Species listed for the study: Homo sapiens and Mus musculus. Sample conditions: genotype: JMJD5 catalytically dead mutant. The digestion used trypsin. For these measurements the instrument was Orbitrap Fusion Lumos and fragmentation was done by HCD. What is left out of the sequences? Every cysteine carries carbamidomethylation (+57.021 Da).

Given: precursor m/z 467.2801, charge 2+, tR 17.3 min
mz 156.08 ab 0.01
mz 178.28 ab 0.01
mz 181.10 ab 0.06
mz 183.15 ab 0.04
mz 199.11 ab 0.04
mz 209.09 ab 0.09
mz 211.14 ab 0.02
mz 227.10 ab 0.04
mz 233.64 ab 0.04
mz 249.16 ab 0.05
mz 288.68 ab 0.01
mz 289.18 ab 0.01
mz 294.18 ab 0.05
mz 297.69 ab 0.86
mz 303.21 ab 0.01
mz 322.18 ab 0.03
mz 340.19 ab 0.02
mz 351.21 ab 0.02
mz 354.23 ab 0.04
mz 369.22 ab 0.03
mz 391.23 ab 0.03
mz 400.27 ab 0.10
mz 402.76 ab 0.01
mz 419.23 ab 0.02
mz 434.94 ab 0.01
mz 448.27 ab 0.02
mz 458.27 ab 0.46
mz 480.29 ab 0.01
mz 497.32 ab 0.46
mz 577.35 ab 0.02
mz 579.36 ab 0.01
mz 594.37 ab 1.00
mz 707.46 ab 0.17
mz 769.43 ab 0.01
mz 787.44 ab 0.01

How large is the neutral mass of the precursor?
932.546 Da, the result of (m/z minus 1.00728) times 2.

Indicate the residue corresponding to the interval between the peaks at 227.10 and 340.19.
Between the peaks lies a gap of 113.09, matching leucine or isoleucine (L/I), for which the residue mass is 113.08.

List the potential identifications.
EPLPPPRK, very high, 99%

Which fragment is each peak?
mz,ion
183.15,internal PL-CO
199.11,a_2
209.09,b_2-H2O
211.14,internal PL
227.10,b_2
249.16,y_4^2
289.18,y_5-NH3^2
297.69,y_5^2
303.21,y_2
322.18,b_3-H2O
340.19,b_3
351.21,internal PPR
354.23,y_6^2
400.27,y_3
402.76,y_7^2
419.23,b_4-H2O
448.27,internal PPPR
458.27,precursor-H2O^2
480.29,y_4-NH3
497.32,y_4
577.35,y_5-NH3
594.37,y_5
707.46,y_6
769.43,b_7-H2O
787.44,b_7

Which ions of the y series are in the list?
y2, y3, y4, y5, y6 and y7.